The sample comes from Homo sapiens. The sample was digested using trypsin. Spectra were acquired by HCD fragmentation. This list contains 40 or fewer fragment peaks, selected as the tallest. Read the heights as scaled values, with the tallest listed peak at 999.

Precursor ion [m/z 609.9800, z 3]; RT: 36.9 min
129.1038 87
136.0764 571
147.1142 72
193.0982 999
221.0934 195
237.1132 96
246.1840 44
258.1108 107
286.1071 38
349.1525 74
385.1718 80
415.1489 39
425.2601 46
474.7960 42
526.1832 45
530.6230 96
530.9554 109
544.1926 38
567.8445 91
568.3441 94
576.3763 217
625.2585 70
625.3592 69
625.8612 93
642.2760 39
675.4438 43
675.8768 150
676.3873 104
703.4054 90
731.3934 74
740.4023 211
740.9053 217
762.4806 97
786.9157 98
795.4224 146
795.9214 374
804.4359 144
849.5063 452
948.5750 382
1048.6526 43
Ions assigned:
mz,ion
147.11,y1
246.18,y2
576.38,y5
675.44,y6
762.48,y7
849.51,y8
425.26,y8 2+
948.58,y9
474.80,y9 2+
567.84,y11 2+
625.36,y12 2+
675.88,y13 2+
740.40,y14 2+
804.44,y15 2+
221.09,b2
349.15,b3
129.10,y1-H2O
731.39,y14-H2O 2+
795.42,y15-H2O 2+
795.92,y15-NH3 2+
193.10,a2
258.11,int. QE
136.08,Y immonium
568.34,y11 2+ iso1
625.86,y12 2+ iso1
740.91,y14 2+ iso1
Ranking:
- GYQETDSVVSSVTTKVK (fairly confident)
Modified residues: none
Calculated monoisotopic mass: 1826.9262 Da
Explained intensity: 84%
From protein: P2X purinoceptor 4 (P2RX4, Q99571)
Protein positions: 53-69
Organism: Homo sapiens
Neutral mass: 1826.918 Da